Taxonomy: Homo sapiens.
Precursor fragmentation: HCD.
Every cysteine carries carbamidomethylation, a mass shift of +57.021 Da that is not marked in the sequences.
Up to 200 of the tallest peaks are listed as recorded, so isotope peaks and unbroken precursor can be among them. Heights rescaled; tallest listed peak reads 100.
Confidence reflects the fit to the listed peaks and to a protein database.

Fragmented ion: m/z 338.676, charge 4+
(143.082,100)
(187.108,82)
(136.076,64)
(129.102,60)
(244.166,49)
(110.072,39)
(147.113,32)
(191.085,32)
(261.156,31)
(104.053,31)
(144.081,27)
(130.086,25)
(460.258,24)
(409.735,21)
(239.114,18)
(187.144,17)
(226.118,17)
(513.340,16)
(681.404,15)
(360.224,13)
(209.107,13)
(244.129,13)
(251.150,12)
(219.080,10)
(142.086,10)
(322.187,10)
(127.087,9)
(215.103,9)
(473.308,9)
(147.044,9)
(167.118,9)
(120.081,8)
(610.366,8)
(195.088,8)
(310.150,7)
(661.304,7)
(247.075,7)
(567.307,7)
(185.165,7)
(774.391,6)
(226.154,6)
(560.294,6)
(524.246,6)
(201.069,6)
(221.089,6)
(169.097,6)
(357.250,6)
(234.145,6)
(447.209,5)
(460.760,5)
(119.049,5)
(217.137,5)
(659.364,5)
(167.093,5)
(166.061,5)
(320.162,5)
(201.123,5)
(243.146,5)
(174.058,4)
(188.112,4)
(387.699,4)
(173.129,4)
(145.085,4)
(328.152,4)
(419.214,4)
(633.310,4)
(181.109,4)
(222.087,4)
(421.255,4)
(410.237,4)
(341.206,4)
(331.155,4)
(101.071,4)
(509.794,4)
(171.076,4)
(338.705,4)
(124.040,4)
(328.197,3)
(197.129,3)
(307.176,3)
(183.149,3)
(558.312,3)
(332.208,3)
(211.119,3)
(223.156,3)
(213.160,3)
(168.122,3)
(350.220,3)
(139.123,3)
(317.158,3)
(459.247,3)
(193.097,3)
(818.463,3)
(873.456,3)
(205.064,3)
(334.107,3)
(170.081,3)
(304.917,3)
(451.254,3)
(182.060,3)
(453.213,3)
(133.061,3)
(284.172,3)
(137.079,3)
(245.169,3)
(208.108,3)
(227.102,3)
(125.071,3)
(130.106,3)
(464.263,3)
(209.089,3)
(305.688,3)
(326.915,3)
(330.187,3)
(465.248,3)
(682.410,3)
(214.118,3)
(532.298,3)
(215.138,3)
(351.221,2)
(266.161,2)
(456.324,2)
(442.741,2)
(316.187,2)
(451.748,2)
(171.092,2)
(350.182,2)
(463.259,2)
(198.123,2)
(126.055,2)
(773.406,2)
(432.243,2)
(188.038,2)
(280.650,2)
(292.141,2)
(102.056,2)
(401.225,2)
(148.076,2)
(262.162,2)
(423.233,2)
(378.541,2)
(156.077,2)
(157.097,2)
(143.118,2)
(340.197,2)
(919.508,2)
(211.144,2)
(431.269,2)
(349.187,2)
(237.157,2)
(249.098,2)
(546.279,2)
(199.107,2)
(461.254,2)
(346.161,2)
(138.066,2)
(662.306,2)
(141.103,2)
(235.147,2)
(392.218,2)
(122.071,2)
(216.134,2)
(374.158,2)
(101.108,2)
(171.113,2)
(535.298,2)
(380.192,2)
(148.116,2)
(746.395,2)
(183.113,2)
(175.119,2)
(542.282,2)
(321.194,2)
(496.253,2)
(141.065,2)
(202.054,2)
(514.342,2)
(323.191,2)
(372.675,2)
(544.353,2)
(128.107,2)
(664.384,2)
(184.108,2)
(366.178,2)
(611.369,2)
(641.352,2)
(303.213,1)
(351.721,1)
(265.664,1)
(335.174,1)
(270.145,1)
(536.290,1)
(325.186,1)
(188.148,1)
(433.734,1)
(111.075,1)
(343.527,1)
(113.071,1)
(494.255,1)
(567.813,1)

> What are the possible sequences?
SMDVTHAHLVNK
Certainty: confident, 99%

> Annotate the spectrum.
147.11 y1 | 261.16 y2 | 360.22 y3 | 473.31 y4 | 237.16 y4 2+ | 610.37 y5 | 305.69 y5 2+ | 681.40 y6 | 341.21 y6 2+ | 818.46 y7 | 409.74 y7 2+ | 919.51 y8 | 460.26 y8 2+ | 307.18 y8 3+ | 509.79 y9 2+ | 567.31 y10 2+ | 378.54 y10 3+ | 219.08 b2 | 334.11 b3 | 129.10 y1-H2O | 130.09 y1-NH3 | 243.15 y2-H2O | 244.13 y2-NH3 | 664.38 y6-NH3 | 401.23 y7-NH3 2+ | 451.25 y8-H2O 2+ | 451.75 y8-NH3 2+ | 201.07 b2-H2O | 191.09 a2 | 292.14 internal THA-H2O | 310.15 internal THA | 322.19 internal AHL | 346.16 internal HAH | 350.22 internal HLV | 421.26 internal AHLV | 447.21 internal THAH | 453.21 internal DVTH | 459.25 internal HAHL | 464.26 internal HLVN | 101.11 imm. K | 104.05 imm. M | 110.07 imm. H | 111.08 imm. H iso1 | 130.11 y1-H2O iso1 | 148.12 y1 iso1 | 323.19 internal AHL iso1 | 410.24 y7 2+ iso1 | 460.76 y8 2+ iso1 | 567.81 y10 2+ iso1 | 611.37 y5 iso1 | 682.41 y6 iso1